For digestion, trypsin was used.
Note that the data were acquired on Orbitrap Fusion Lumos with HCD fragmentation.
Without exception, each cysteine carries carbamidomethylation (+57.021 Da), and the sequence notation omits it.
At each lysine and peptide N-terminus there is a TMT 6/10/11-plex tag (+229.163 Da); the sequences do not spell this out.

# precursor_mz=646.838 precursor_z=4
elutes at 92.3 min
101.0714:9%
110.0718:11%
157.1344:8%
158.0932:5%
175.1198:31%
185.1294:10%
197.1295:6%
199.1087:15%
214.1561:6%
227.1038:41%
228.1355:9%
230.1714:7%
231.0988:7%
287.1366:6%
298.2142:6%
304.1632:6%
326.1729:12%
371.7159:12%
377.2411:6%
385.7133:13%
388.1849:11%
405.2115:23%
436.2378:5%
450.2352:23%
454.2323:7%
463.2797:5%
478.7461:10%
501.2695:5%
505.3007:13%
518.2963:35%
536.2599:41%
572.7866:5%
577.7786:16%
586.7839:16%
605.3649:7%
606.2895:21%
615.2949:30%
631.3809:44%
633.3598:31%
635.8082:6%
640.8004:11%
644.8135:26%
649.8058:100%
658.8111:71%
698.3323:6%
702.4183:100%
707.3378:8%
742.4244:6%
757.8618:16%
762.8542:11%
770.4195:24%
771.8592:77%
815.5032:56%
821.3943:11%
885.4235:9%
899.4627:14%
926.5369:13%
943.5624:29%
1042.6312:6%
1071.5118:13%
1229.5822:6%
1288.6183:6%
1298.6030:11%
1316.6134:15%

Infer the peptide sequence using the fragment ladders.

The precursor sits at m/z 646.838 with charge 4+, so the neutral mass is 2583.323 Da.

The y series is read from the C-terminus and starts from water plus a proton (19.018):
y1 175.1198: +156.1020 = R
y2 304.1632: +129.0434 = E
y3 405.2115: +101.0483 = T
y4 518.2963: +113.0848 = L/I
y5 631.3809: +113.0846 = L/I
y6 702.4183: +71.0374 = A
y7 815.5032: +113.0849 = L/I
y8 943.5624: +128.0592 = Q
y9 1042.6312: +99.0688 = V
The last y ion falls 1541.70 short of MH+, which corresponds to residues left unassigned

The b-ion series, read from the N-terminus, with a start of 1.007 (one proton):
b1 377.2411: +376.2338 = F with the terminal +229.16
b2 505.3007: +128.0596 = Q
b3 633.3598: +128.0591 = Q
b4 770.4195: +137.0597 = H
b5 899.4627: +129.0432 = E
b7 1071.5118: +172.0491 = a gap that fits D + G (order open)
b9 1229.5822: +158.0704 = a gap that fits A + S, or G + T (order open)
b10 1316.6134: +87.0312 = S

The complement of y 1042.6312 lies 226.09 from b 1316.6134: a gap that fits E + P (order open)

That gives FQQHE{172.0491}{158.0704}S{226.09}VQLALLTER; these steps do not settle the rest. Mass does not tell L from I, so L stands for either.

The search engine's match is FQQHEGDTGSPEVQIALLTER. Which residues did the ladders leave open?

- GD: calculated 172.048, observed 172.0491
- TG: calculated 158.069, observed 158.0704
- PE: calculated 226.095, observed 226.09
Its calculated mass is 2583.313 Da, and the precursor gives 2583.323.

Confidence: almost certain, 99%
Peak assignments:
ion	m/z
imm. Q	101.0714
imm. H	110.0718
int(IA-CO)	157.1344
y1-NH3	158.0932
y1	175.1198
int(IA)	185.1294
int(PE-CO)	199.1087
int(PE)	227.1038
int(VQ)	228.1355
cleaved tag	230.1714
int(TE)	231.0988
y2-NH3	287.1366
int(IAL)	298.2142
y2	304.1632
int(PEV)	326.1729
b1	377.2411
b4 2+	385.7133
y3-NH3	388.1849
y3	405.2115
b5 2+	450.2352
int(PEVQ)	454.2323
y8-H2O 2+	463.2797
b6 2+	478.7461
y4-NH3	501.2695
b2	505.3007
y4	518.2963
b7 2+	536.2599
b8-H2O 2+	577.7786
b8 2+	586.7839
a3	605.3649
b9-H2O 2+	606.2895
b9 2+	615.2949
y5	631.3809
b3	633.3598
b10-H2O 2+	649.8058
b10 2+	658.8111
b11-H2O 2+	698.3323
y6	702.4183
b11 2+	707.3378
a4	742.4244
b12-H2O 2+	762.8542
b4	770.4195
b12 2+	771.8592
y7	815.5032
b13 2+	821.3943
b14 2+	885.4235
b5	899.4627
y8-NH3	926.5369
y8	943.5624
y9	1042.6312
b7	1071.5118
b9	1229.5822
a10	1288.6183
b10-H2O	1298.6030
b10	1316.6134